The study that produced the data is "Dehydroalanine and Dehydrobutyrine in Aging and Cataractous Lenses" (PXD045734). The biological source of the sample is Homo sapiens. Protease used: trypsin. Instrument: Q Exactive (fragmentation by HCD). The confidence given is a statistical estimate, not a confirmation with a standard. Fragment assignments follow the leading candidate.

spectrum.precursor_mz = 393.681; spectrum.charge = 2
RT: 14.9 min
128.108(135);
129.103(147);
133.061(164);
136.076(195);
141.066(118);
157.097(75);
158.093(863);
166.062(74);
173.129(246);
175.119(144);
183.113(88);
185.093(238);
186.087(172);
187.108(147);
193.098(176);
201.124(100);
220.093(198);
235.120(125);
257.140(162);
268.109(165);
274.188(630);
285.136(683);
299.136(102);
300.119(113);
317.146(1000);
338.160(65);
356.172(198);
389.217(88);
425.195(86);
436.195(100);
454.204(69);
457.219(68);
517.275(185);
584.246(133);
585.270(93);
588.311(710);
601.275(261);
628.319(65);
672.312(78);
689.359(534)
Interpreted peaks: y1 +N = 133.061; y2 +S = 220.093; y3 +P = 317.146; y4 +H = 454.204; y5 +F = 601.275; y6 +A = 672.312; b2 +[Carbamidomethyl]-GA = 186.087; y3-H2O = 299.136; y3-NH3 = 300.119; y4-H2O = 436.195; y5-NH3 = 584.246; a2 = 158.093; int(AFH) = 356.172
Likeliest peptide: [Carbamidomethyl]-GAFHPSN
ID confidence: 90%
Chemical formula: C34H47N11O11
Cleavages seen: 6 of 6
Protein match: Beta-crystallin B2 (CRYBB2, P43320)
Location: 199-205
Residues the ladder does not order: none